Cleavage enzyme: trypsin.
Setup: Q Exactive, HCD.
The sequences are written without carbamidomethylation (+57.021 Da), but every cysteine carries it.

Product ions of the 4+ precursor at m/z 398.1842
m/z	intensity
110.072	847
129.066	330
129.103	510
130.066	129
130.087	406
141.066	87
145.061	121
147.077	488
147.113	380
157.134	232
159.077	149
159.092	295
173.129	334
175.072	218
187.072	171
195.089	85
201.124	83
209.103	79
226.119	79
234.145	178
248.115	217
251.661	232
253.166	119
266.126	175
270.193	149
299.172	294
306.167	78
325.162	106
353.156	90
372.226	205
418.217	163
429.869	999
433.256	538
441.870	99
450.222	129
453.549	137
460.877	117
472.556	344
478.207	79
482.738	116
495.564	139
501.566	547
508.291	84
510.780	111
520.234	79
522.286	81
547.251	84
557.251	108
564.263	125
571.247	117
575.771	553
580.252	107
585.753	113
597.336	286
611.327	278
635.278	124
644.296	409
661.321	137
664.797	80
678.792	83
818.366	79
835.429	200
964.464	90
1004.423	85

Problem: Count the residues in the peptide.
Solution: The peptide is 15 residues long.

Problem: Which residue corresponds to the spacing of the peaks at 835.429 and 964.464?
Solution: With a residue mass of 129.043, glutamate (E) matches the gap of 129.035.

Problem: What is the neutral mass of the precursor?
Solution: With 1.00728 as the proton mass, (m/z − 1.00728) × 4 = 1588.708 Da.

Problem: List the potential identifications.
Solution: SSGAHGEEGSARMWK
Match probability: 99%

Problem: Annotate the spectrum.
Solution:
imm(H) 110.072
internal GA 129.066
y(1)-H2O 129.103
y(1)-NH3 130.087
internal SA-H2O 141.066
internal SG 145.061
a(2) 147.077
y(1) 147.113
internal SA 159.077
imm(W) 159.092
b(2) 175.072
internal GE 187.072
internal HG 195.089
internal AH 209.103
internal GAH 266.126
internal SGAH 353.156
y(7)++ 418.217
y(11)+++ 429.869
y(12)+++ 453.549
y(13)+++ 472.556
y(8)++ 482.738
y(14)+++ 501.566
y(10)++ 575.771
y(11)++ 644.296
y(7) 835.429
y(8) 964.464

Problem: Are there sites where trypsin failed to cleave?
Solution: 1; cleavage was missed after R12.

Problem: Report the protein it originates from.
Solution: Cytochrome c oxidase subunit 6A1, mitochondrial (Cox6a1, P43024), residues 27 to 41.

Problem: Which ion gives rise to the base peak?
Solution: The peak at m/z 429.869 is assigned to y(11)+++, which represents the last 11 residues (HGEEGSARMWK), charge 3+.